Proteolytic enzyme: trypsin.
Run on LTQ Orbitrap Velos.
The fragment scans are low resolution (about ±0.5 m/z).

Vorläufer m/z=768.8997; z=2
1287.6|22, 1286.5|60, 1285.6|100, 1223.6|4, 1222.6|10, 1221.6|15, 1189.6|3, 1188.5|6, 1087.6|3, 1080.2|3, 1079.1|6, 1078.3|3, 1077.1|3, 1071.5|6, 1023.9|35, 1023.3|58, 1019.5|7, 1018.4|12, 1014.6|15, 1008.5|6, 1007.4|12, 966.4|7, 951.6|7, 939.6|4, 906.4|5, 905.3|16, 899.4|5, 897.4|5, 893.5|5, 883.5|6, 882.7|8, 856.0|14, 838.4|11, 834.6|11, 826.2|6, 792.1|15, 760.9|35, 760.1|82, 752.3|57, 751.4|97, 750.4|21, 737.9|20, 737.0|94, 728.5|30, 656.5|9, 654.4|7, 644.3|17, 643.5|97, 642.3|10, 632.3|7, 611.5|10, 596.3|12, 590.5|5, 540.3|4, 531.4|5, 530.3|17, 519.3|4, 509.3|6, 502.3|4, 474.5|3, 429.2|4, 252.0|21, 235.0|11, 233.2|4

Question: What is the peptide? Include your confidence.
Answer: NHPGLLLM(+15.99)DTTFR(+6.02)
Chance of being right: 99%
Other contenders: none

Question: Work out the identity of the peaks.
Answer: y3 429.2; y4 530.3; y7 905.3; y8 1018.4; y10 1188.5; y11 1285.6; y11^2 643.5; b2 252.0; b5 519.3; b6 632.3; b9 1007.4; b2-17 235.0; prec-18^2 760.1; y4+i 531.4; y7+i 906.4; b9+i 1008.5; y8+i 1019.5; y10+i 1189.6; y11+i 1286.5

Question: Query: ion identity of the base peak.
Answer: Identity of m/z 1285.6: y11 - the last 11 residues (PGLLLMDTTFR), charge 1+.

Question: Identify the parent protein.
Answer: Pyruvate carboxylase, mitochondrial (PC, P11498), residues 559 to 571.